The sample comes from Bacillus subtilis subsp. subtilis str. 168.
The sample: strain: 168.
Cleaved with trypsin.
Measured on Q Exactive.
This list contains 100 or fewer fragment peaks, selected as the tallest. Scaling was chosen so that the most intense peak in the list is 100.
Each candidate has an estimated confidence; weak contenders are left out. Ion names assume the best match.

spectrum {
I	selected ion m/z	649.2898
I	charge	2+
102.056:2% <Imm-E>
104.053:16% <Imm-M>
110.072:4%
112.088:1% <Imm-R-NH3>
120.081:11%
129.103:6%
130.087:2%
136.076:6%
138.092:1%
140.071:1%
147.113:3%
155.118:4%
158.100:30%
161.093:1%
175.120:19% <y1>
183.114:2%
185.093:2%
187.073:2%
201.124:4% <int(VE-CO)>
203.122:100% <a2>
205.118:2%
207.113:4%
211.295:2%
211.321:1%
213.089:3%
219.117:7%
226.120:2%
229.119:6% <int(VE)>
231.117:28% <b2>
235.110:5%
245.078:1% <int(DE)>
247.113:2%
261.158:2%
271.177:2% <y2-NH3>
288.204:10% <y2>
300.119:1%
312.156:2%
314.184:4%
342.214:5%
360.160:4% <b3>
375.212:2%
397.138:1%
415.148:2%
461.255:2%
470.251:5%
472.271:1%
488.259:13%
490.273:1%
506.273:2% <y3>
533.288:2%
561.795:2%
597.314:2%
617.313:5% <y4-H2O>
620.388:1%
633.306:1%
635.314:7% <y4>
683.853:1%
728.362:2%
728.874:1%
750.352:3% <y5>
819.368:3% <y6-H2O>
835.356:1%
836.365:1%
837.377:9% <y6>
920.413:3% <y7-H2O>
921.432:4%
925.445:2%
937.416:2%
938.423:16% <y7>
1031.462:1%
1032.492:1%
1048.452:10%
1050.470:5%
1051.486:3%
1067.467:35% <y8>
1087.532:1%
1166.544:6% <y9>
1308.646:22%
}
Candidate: MVETSDEW(+31.99)IR
ID confidence: highly likely
Molecular formula: C54H84N14O21S | Intensity explained: 57% | Protein: Beta-ketoacyl-[acyl-carrier-protein] synthase III 1 (fabHA, O34746) | Measured neutral mass: 1296.565 Da | Stretches of unproven order: none